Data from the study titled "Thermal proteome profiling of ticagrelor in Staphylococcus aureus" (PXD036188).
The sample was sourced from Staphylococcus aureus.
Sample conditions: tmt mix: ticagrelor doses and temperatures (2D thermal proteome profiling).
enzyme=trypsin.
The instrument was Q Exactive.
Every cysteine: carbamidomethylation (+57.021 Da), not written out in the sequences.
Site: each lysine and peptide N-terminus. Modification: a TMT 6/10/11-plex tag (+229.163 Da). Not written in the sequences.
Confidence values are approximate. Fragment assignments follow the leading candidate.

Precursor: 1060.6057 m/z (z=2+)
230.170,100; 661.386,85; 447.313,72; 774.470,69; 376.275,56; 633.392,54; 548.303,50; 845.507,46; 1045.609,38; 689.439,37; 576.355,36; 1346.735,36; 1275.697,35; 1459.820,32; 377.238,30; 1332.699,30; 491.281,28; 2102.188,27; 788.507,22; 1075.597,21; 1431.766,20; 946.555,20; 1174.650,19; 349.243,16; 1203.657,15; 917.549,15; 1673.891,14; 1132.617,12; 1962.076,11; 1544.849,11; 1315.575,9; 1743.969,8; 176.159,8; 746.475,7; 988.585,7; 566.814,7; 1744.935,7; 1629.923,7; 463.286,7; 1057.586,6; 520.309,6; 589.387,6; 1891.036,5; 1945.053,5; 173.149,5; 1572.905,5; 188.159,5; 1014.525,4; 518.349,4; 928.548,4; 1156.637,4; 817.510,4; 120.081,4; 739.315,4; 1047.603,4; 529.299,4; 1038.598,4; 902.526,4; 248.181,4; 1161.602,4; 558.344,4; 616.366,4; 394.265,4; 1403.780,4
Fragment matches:
imm F	120.081
tag ion	230.170
a1	349.243
y1	376.275
b1	377.238
y2	447.313
a2	463.286
b2	491.281
a3	520.309
b3	548.303
y3-H2O	558.344
y3	576.355
a4	633.392
b4	661.386
y4	689.439
a5	746.475
b5	774.470
y5	788.507
a6	817.510
b6	845.507
y6	917.549
b7-H2O	928.548
b7	946.555
y7	988.585
y8	1045.609
a8	1047.603
b8-H2O	1057.586
b8	1075.597
b9	1132.617
y9-H2O	1156.637
y9	1174.650
b10	1203.657
y10	1275.697
b11	1332.699
y11	1346.735
a12	1403.780
b12	1431.766
y12	1459.820
b13	1544.849
y13	1572.905
y14	1629.923
b14	1673.891
y15	1743.969
b15	1744.935
Proposed sequence: FNGILATEGAEVLEAK
Reliability: secure, 99%
PTMs: only the fixed ones
Elemental formula: C90[13C]8H160N20[15N]2O29
Intensity explained: 90%
Bonds covered: 15 of 15